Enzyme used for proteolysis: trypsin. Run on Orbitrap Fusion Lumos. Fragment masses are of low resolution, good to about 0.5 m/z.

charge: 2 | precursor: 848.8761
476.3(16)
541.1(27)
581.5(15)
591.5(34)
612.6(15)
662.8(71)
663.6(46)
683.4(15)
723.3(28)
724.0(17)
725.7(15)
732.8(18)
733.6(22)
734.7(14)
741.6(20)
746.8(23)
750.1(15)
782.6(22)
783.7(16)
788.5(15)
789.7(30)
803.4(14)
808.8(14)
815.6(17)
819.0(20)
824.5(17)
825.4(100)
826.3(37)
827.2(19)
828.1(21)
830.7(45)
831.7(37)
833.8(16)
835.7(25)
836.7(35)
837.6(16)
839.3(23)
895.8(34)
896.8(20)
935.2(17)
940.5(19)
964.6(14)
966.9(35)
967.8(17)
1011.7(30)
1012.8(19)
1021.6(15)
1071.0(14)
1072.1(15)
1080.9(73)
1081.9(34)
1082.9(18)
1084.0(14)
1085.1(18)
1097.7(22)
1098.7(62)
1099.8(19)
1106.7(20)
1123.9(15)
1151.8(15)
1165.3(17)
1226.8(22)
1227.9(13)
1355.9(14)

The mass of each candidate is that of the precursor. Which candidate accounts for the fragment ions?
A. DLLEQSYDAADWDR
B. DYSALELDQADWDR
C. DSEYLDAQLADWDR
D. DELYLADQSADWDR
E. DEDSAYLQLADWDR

Option A. Number of matched b and y ions: 10 for A, 4 for B, 6 for C, 4 for D and 4 for E.

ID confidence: 99%
Peak assignments:
y3: 476.3
b5-H2O: 581.5
y4: 591.5
y6: 733.6
y6 M+1: 734.7
b8: 964.6
y8: 1011.7
y8 M+1: 1012.8
y9: 1098.7
y9 M+1: 1099.8
b10: 1106.7
y10: 1226.8
y10 M+1: 1227.9
y11: 1355.9